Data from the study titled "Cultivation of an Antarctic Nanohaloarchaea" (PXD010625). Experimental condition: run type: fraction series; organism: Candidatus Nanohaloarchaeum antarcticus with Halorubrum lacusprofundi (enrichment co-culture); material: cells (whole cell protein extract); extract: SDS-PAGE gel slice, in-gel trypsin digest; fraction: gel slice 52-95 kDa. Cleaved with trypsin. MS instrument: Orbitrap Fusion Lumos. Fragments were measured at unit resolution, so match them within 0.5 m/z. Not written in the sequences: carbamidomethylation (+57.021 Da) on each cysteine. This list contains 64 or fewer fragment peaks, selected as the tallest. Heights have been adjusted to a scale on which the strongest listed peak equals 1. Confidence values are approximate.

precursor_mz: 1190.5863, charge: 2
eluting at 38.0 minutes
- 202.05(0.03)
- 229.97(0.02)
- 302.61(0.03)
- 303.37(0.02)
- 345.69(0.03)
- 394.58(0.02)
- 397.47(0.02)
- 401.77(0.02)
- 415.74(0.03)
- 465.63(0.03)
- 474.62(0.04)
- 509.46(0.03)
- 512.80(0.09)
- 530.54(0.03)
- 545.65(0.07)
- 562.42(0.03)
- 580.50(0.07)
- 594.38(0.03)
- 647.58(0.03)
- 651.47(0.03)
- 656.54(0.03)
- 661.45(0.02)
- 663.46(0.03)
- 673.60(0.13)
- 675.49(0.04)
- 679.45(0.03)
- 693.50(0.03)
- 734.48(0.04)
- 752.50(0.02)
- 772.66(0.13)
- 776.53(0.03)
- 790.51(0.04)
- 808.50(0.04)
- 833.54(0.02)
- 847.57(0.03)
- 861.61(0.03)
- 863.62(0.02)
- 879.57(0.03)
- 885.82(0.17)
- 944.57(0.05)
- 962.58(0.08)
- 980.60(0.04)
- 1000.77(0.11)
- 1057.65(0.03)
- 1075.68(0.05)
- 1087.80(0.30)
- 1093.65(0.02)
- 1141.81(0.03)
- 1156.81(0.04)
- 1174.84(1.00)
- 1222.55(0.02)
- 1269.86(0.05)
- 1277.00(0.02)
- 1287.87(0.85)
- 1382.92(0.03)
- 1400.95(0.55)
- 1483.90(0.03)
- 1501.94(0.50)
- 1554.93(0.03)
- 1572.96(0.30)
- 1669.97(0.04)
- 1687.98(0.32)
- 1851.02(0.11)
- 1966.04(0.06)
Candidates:
1. EVADDYDATLLSSDIVQAEVAR | 0.90
Modified residues: none
Chemical formula: C101H162N26O40
Calculated mass: 2379.1442 Da
Explained intensity: 85%
Order taken from the database: E1-D4, E19-R22
Fragment annotation:
y11	1174.84
y12	1287.87
y13	1400.95
y14	1501.94
y16	1687.98
y15	1572.96
y10	1087.80
y8	885.82
y7	772.66
y6	673.60
y9	1000.77
y17	1851.02
b9-H2O	962.58
y5	545.65
y18	1966.04
b10-H2O	1075.68
y12-H2O	1269.86
y11-H2O	1156.81
b7	808.50
y16-H2O	1669.97
y4	474.62
b6-H2O	675.49
b7-H2O	790.51
b9	980.60
b5	530.54
y15-H2O	1554.93
b8-H2O	861.61
y14-H2O	1483.90
b8	879.57
b6	693.50
y13-H2O	1382.92
y6-NH3	656.54
b4-H2O	397.47
b10	1093.65